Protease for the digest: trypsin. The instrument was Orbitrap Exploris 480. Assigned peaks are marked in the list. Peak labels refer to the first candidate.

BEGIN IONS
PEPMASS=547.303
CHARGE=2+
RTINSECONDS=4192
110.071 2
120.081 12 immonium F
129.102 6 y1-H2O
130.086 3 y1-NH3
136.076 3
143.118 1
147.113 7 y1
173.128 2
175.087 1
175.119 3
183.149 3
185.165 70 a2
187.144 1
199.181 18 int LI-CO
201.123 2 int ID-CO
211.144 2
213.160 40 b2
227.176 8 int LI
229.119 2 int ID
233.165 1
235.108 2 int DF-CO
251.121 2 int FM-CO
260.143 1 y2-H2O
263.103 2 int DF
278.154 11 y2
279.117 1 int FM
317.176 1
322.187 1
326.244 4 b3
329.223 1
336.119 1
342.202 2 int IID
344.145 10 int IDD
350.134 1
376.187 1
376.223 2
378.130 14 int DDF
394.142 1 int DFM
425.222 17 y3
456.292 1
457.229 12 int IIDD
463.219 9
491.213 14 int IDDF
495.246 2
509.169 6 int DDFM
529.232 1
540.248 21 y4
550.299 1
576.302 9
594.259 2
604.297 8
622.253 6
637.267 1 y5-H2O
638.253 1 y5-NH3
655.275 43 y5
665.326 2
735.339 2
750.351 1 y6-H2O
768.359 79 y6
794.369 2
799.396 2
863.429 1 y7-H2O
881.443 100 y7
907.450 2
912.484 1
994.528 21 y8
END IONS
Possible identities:
1. VLIIDDFMK - 99%
Modified residues: none | Formula: C51H84N10O14S | Matched intensity: 87% | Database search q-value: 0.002 | Measured neutral mass: 1092.591 Da | Order not shown by the fragments: none